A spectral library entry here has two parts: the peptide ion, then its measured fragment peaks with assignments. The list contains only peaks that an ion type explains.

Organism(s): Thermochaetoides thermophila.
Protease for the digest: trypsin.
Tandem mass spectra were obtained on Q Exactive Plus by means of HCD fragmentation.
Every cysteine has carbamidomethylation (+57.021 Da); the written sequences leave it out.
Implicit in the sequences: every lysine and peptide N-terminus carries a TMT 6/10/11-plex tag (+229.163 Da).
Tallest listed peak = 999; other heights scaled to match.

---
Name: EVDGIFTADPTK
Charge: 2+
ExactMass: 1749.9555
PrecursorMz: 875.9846
ions:
  120.080: 18  # immonium F
  230.169: 261  # whole tag
  331.218: 38  # a1
  359.212: 133  # b1
  376.274: 222  # y1
  430.285: 22  # a2
  458.280: 79  # b2
  477.322: 54  # y2
  556.364: 22  # y3-H2O
  573.307: 303  # b3
  574.375: 999  # y3
  630.327: 124  # b4
  689.400: 70  # y4
  715.416: 99  # a5
  743.413: 212  # b5
  760.438: 40  # y5
  861.487: 76  # y6
  866.973: 45  # p-H2O^2
  890.481: 84  # b6
  973.520: 31  # b7-H2O
  991.528: 61  # b7
  1008.553: 117  # y7
  1062.557: 41  # b8
  1159.590: 26  # b9-H2O
  1177.591: 605  # b9
  1293.688: 42  # y10
  1392.759: 34  # y11
Assignment confidence: almost certain, 99%

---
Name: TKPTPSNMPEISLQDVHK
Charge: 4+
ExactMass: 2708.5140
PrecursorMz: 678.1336
ions:
  104.053: 44  # immonium M
  110.071: 108  # immonium H
  199.107: 49  # int. PT
  227.102: 146  # int. PE
  230.170: 226  # whole tag
  244.092: 75  # int. QD
  257.170: 390  # y2^2
  306.704: 184  # y3^2
  344.740: 75  # b2^2
  364.217: 63  # y4^2
  376.275: 459  # y1
  419.241: 47  # y5-H2O^2
  419.734: 81  # y5-NH3^2
  427.217: 61  # int. PEIS
  428.248: 49  # y5^2
  443.790: 132  # b4^2
  484.790: 62  # y6^2
  513.333: 726  # y2
  528.305: 83  # y7^2
  535.833: 79  # b6^2
  583.849: 43  # b7-H2O^2
  584.847: 50  # y8^2
  592.854: 740  # b7^2
  612.402: 226  # y3
  658.375: 999  # b8^2
  673.633: 108  # p-H2O^4
  673.881: 199  # p-NH3^4
  674.132: 154  # p-NH3^4+i
  688.475: 83  # b2
  697.895: 163  # y10^2
  727.429: 388  # y4
  762.909: 74  # b10-NH3^2
  771.422: 904  # b10^2
  827.965: 307  # b11^2
  837.477: 43  # y5-H2O
  838.462: 107  # y5-NH3
  855.487: 251  # y5
  862.475: 315  # b12-H2O^2
  871.480: 352  # b12^2
  886.575: 73  # b4
  919.018: 103  # b13-H2O^2
  928.024: 45  # b13^2
  968.574: 79  # y6
  1049.565: 196  # b15^2
  1055.604: 147  # y7
  1184.706: 54  # b7
  1315.743: 115  # b8
Assignment confidence: almost certain, 99%